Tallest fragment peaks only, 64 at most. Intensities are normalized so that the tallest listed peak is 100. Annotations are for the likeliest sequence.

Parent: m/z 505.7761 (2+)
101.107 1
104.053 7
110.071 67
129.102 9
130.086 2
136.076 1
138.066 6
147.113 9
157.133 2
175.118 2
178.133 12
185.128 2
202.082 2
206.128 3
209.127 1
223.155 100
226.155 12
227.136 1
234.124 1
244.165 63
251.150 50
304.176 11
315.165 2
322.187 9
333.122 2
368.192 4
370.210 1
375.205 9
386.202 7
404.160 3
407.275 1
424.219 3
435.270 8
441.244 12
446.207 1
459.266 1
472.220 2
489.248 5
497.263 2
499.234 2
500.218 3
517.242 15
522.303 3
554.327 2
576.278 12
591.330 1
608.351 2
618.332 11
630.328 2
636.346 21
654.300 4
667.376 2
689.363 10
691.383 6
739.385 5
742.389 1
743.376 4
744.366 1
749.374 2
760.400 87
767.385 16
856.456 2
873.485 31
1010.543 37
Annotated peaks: 147.113 [y1], 244.165 [y2], 375.205 [y3], 489.248 [y4], 576.278 [y5], 689.363 [y6], 760.400 [y7], 873.485 [y8], 251.150 [b2], 322.187 [b3], 435.270 [b4], 522.303 [b5], 636.346 [b6], 767.385 [b7], 129.102 [y1-H2O], 130.086 [y1-NH3], 226.155 [y2-H2O], 227.136 [y2-NH3], 472.220 [y4-NH3], 742.389 [y7-H2O], 743.376 [y7-NH3], 856.456 [y8-NH3], 304.176 [b3-H2O], 618.332 [b6-H2O], 749.374 [b7-H2O], 223.155 [a2], 407.275 [a4], 608.351 [a6], 739.385 [a7], 497.263 [precursor-NH3++], 1010.543 [precursor], 157.133 [int. IA-CO], 185.128 [int. IA], 202.082 [int. SN], 315.165 [int. LSN], 333.122 [int. SNM], 386.202 [int. ALSN], 446.207 [int. LSNM], 101.107 [imm(K)], 104.053 [imm(M)], 110.071 [imm(H)]
Call: HIALSNMPK
Match probability: 99%
Also possible: none
Modifications: none
Formula: C44H75N13O12S
Theoretical neutral mass: 1009.5379 Da
Error: -0.2 ppm
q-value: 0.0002
Neutral mass: 1009.538 Da
Order taken from the database: none

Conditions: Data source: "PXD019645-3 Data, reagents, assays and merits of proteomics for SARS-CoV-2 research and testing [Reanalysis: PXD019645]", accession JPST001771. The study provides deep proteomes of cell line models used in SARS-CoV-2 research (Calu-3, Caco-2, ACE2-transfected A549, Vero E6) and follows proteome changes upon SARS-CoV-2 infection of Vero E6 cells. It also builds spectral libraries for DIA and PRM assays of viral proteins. The sample: material: cells. The sample was digested using trypsin. Which instrument? Orbitrap Fusion Lumos.